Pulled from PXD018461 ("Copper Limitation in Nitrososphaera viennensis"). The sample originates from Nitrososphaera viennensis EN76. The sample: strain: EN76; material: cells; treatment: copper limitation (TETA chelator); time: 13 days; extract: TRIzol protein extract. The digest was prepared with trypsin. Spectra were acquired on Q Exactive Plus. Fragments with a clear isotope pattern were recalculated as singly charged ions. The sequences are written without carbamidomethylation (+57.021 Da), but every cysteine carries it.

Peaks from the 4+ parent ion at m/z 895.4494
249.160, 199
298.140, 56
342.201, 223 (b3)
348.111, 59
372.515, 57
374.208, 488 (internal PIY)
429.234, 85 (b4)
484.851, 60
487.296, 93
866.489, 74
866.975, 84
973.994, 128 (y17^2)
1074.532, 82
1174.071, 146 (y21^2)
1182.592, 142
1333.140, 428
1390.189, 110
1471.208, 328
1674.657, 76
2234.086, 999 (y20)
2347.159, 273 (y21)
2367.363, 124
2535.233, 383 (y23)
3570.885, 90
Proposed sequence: LVESPIYIEGMISEASAIHMSYAHYLGADVRR
Certainty: 60%
Other contenders: none of these (40%)
Neutral mass: 3577.768 Da